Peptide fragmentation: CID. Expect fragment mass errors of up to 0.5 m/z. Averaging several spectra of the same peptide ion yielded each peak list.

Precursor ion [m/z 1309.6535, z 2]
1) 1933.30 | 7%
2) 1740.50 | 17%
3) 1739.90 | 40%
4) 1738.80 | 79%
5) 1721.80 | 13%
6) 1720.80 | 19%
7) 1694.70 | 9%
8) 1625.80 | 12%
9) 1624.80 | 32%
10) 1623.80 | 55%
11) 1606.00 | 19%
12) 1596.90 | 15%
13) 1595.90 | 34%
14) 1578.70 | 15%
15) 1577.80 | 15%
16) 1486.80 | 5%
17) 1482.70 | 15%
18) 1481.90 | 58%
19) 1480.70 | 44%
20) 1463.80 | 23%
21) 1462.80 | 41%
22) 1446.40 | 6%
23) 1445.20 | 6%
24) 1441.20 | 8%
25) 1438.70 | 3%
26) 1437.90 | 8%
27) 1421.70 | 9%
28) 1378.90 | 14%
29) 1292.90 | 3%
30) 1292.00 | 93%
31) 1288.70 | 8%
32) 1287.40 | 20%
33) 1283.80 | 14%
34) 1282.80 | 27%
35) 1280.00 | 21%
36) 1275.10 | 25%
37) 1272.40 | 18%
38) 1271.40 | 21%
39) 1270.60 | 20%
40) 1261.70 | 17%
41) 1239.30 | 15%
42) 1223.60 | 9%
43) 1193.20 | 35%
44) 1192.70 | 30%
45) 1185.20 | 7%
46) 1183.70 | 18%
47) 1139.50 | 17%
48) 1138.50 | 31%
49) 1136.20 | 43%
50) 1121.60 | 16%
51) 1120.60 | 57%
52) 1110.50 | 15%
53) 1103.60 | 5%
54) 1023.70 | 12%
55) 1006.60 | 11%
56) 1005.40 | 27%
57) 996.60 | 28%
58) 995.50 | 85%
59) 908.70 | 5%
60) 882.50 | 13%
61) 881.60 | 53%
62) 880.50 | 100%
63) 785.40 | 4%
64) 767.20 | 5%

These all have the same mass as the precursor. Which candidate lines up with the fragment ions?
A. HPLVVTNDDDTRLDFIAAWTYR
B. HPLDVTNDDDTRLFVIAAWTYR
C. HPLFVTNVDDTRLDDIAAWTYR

Answer: C (HPLFVTNVDDTRLDDIAAWTYR).

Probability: 0.99
Fragment matches: 880.50 is y7, 995.50 is y8, 1738.80 is b15, 1120.60 is b10-18, 1623.80 is b14, 881.60 is y7 iso1, 1480.70 is y12, 1136.20 is y19^2, 1739.90 is b15 iso1, 1595.90 is y13, 1624.80 is b14 iso1, 1138.50 is b10, 1192.70 is y20^2, 996.60 is y8 iso1, 1005.40 is b9-18, 1720.80 is b15-18, 1183.70 is y20-18^2, 1139.50 is b10 iso1, 1110.50 is y9, 1577.80 is y13-18, 1596.90 is y13 iso1, 1023.70 is b9, 1006.60 is b9-18 iso1, 1223.60 is y10, 767.20 is y6